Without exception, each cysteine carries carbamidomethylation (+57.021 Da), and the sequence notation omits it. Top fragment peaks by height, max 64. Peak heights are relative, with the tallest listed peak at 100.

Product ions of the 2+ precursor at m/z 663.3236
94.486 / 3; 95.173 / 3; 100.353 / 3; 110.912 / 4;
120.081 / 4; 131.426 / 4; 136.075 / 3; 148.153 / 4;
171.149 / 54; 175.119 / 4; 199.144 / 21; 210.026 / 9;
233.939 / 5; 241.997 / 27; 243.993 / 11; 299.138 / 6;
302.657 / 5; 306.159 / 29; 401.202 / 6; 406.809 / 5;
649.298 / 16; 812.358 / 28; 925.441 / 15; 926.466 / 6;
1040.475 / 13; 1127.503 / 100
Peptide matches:
- VVSDLYEVDMR	near certain, 99%
Modifications: none
Mass error: -0.5 ppm
Matched intensity: 75%
Bond coverage: 7 of 10
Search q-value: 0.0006
Stretches of unproven order: E7-D9
Fragment matches: y1+ (175.119); y2+ (306.159); y5+ (649.298); y6+ (812.358); y7+ (925.441); y8+ (1040.475); y9+ (1127.503); b2+ (199.144); b4+ (401.202); a2+ (171.149); imm Y (136.075)

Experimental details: Peptides were produced with trypsin as the protease. Instrument of acquisition: LTQ Orbitrap. These are deconvoluted peaks, so an ion of higher charge, the precursor included, can appear at its 1+ m/z.